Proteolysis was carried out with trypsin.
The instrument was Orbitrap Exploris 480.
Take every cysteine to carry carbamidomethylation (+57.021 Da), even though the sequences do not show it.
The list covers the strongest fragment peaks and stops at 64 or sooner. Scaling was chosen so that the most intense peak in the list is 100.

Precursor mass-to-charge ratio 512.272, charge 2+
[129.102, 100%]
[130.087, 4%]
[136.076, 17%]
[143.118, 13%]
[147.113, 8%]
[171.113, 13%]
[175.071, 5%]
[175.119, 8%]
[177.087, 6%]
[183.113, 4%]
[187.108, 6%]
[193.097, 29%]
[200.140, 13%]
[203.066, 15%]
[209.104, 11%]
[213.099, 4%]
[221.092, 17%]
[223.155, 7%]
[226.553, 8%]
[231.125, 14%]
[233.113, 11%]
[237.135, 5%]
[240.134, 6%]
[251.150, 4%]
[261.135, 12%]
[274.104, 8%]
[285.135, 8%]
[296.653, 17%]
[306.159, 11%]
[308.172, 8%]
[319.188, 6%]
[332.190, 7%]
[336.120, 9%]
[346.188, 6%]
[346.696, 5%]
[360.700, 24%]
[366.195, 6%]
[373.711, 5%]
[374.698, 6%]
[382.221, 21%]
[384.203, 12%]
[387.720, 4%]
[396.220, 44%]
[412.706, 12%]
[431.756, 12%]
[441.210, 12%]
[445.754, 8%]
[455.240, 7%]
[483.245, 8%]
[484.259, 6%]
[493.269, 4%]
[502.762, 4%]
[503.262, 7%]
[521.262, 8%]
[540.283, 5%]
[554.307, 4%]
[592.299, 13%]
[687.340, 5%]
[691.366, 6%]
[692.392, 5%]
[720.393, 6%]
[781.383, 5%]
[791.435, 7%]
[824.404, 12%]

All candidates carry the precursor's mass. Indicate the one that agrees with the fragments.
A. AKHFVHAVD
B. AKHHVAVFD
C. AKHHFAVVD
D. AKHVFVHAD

A. b and y ions with a match: 12 for A, 5 for B, 8 for C and 6 for D.

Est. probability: 0.99
Peak labels:
ion	m/z
y2	233.113
y4	441.210
y5	540.283
y6	687.340
y7	824.404
y7++	412.706
b2	200.140
b6	720.393
b6++	360.700
b7	791.435
b7++	396.220
b8++	445.754
b2-NH3	183.113
b3-H2O	319.188
parent-H2O++	503.262
internal-VHA	308.172
internal-HFV	384.203
internal-FVHA	455.240
internal-HFVH	521.262